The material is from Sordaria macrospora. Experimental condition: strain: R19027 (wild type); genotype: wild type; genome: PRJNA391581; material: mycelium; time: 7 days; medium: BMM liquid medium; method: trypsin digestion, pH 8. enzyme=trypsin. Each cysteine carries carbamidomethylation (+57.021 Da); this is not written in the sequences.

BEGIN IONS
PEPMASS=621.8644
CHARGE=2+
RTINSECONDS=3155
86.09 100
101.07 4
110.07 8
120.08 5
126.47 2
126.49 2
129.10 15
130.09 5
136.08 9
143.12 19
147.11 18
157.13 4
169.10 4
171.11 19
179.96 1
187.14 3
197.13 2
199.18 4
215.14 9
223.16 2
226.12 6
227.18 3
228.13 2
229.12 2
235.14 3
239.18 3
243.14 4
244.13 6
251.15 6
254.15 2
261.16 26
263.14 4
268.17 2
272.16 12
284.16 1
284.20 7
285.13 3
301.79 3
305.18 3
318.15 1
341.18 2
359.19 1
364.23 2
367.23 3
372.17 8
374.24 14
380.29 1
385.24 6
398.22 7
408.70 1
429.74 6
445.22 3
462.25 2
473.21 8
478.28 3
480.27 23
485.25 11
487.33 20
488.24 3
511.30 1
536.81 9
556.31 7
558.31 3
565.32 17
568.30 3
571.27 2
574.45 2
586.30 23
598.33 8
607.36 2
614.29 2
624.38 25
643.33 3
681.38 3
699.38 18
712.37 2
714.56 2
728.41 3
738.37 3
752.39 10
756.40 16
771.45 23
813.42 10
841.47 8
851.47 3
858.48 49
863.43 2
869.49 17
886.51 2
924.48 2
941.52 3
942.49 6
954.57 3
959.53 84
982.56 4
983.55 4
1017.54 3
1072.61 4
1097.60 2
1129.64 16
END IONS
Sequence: LGITSFHLLNK, probability 99%
Modifications: none; Calculated monoisotopic mass: 1241.7132 Da; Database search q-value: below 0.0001; Taxon: Sordaria macrospora; Neutral mass: 1241.714 Da; Order taken from the database: none
Explained peaks: 147.11 = y1 | 261.16 = y2 | 374.24 = y3 | 487.33 = y4 | 624.38 = y5 | 771.45 = y6 | 858.48 = y7 | 429.74 = y7^2 | 959.53 = y8 | 480.27 = y8^2 | 1072.61 = y9 | 536.81 = y9^2 | 1129.64 = y10 | 565.32 = y10^2 | 171.11 = b2 | 284.20 = b3 | 385.24 = b4 | 756.40 = b7 | 869.49 = b8 | 982.56 = b9 | 129.10 = y1-H2O | 130.09 = y1-NH3 | 244.13 = y2-NH3 | 607.36 = y5-NH3 | 941.52 = y8-H2O | 556.31 = y10-H2O^2 | 367.23 = b4-H2O | 143.12 = a2 | 728.41 = a7 | 954.57 = a9 | 187.14 = int(IT-CO) | 197.13 = int(IT-H2O) | 199.18 = int(LL-CO) | 215.14 = int(IT) | 223.16 = int(HL-CO) | 227.18 = int(LL) | 228.13 = int(LN) | 251.15 = int(HL) | 254.15 = int(GIT-H2O) | 272.16 = int(GIT) | 285.13 = int(FH) | 359.19 = int(GITS) | 364.23 = int(HLL) | 372.17 = int(SFH) | 398.22 = int(FHL) | 473.21 = int(TSFH) | 478.28 = int(HLLN) | 485.25 = int(SFHL) | 511.30 = int(FHLL) | 110.07 = H immonium | 120.08 = F immonium